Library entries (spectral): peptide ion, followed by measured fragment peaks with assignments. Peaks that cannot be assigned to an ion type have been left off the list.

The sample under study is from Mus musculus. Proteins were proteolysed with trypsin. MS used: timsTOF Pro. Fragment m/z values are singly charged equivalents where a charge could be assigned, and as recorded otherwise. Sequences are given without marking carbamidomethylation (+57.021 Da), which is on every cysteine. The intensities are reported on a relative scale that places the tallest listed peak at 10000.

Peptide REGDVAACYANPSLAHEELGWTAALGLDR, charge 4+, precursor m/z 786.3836
[403.2285,806] = y3
[458.1945,1213] = b4
[460.2481,4563] = y4
[573.3299,4230] = y5
[628.3026,10000] = b6
[644.3701,6367] = y6
[699.3393,5332] = b7
[715.4088,6142] = y7
[816.4549,9000] = y8
[831.3740,1888] = a8
[848.3759,2041] = b16-17^2+
[859.3731,6312] = b8
[1002.5323,1953] = y9
[1059.5531,3396] = y10
[1142.5681,1329] = y21^2+
[1207.5226,3141] = b11
[1571.7455,4368] = p^2+
[1918.9773,1532] = y18-17
[2050.0400,4213] = y19
[2121.0671,1179] = y20
Chance of being right: 99%

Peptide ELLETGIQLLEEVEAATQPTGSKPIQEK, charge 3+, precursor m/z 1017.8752
[215.1349,185] = a2
[243.1326,315] = b2
[338.2029,366] = b3-18
[344.1792,139] = int LET
[356.2133,1000] = b3
[467.2486,221] = b4-18
[485.2590,1555] = b4
[558.3103,211] = a5
[568.2966,522] = b5-18
[586.3026,553] = b5
[606.8326,130] = y11^2+
[614.3469,347] = y5
[625.3187,565] = b6-18
[643.3257,809] = b6
[728.4193,457] = a7
[738.4033,468] = b7-18
[756.4133,601] = b7
[792.9113,363] = y15^2+
[866.4706,158] = b8-18
[884.4698,449] = b8
[962.9831,104] = y18-17^2+
[1066.5823,100] = y10-18
[1084.5898,454] = y10
[1140.1012,218] = y21-17^2+
[1205.1423,425] = y22^2+
[1313.7045,571] = y12
[1339.6906,329] = y25-18^2+
[1812.9443,289] = y17
[2055.0557,894] = y19
[2168.1516,1910] = y20
[2296.2041,3230] = y21
[2448.2898,294] = y23-18
[2466.3123,3816] = y23
[2550.3330,287] = y24-17
[2567.3528,5034] = y24
[2696.3967,1298] = y25
[2809.4819,2192] = y26
[3051.6055,10000] = p
Chance of being right: 99%

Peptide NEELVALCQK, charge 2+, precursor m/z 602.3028
[373.1384,9122] = b3
[435.2029,7414] = y3
[469.1979,2191] = b4-17
[548.2900,10000] = y4
[619.3160,7759] = y5
[718.3863,8990] = y6
[831.4757,4018] = y7
[1089.5748,1670] = y9
Chance of being right: 99%

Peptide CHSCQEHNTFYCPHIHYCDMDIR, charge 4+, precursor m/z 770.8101
[288.2003,10000] = y2
[298.0926,4101] = b2
[385.1314,1813] = b3
[545.1559,2329] = b4
[802.2537,2856] = b6
[803.2624,2945] = b6 iso1
[803.7869,2645] = b12-18^2+
[809.3365,2651] = y6
[1014.4412,4673] = y15^2+
[1036.3431,2102] = b8-17
[1053.3553,7046] = b8
[1092.4355,2120] = y8-17
[1109.4351,6489] = y8
[1137.3998,5327] = b9-17
[1154.4135,2326] = b9
[1283.4417,2774] = b10-18
[1456.6479,7906] = y11
[1841.6851,2173] = b14-17
[1858.6855,3314] = b14
[2278.9475,2327] = y17
[2920.1421,3275] = y22
Chance of being right: 99%